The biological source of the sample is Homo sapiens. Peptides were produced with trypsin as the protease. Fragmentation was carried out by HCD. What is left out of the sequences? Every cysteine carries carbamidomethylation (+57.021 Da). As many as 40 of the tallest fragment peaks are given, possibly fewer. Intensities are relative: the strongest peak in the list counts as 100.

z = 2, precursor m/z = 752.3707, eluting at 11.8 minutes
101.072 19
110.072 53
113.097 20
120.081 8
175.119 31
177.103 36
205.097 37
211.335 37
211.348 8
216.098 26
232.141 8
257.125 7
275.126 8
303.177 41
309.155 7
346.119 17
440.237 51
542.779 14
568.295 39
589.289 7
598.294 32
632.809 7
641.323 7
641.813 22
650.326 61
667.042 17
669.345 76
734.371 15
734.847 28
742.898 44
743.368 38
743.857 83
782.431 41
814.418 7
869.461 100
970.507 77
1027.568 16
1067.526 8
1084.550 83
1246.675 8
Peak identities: y1 = 175.119, y2 = 303.177, y3 = 440.237, y4 = 568.295, y5 = 669.345, y6 = 782.431, y7 = 869.461, y8 = 970.507, y9 = 1084.550, y9^2 = 542.779, y11^2 = 650.326, b2 = 205.097, y9-NH3 = 1067.526, y10-NH3^2 = 598.294, y11-H2O^2 = 641.323, y11-NH3^2 = 641.813, a2 = 177.103, precursor-H2O^2 = 743.368, precursor-NH3^2 = 743.857, SQ internal = 216.098, Imm-Q = 101.072, Imm-H = 110.072, Imm-F = 120.081
Plausible peptides:
1. GFSQNTSLTQHQR [99%]
Precursor mass error: +2.8 ppm | Intensity explained: 79% | Organism: Homo sapiens | Order taken from the database: G1-F2, S3-Q4